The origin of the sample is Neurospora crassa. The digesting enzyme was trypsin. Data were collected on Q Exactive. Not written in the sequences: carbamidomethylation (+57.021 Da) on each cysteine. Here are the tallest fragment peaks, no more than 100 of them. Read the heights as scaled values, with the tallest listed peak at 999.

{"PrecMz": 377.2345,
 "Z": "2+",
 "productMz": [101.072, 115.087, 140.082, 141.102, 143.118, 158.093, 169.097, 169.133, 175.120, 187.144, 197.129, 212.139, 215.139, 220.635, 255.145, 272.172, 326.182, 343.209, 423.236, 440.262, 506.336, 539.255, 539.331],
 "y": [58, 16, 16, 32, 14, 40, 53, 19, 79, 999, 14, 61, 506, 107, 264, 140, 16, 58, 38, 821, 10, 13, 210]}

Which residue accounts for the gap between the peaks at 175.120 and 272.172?
The two peaks differ by 97.052; this matches proline (P), residue mass 97.053.

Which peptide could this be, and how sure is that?
TLVPAPR
P(correct): 0.99

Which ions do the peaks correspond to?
[(141.102, "int PA-28"), (158.093, "y1-17"), (169.097, "int PA"), (175.120, "y1"), (187.144, "a2"), (197.129, "b2-18"), (215.139, "b2"), (220.635, "y4^2"), (255.145, "y2-17"), (272.172, "y2"), (326.182, "y3-17"), (343.209, "y3"), (423.236, "y4-17"), (440.262, "y4"), (539.331, "y5")]

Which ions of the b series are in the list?
b2.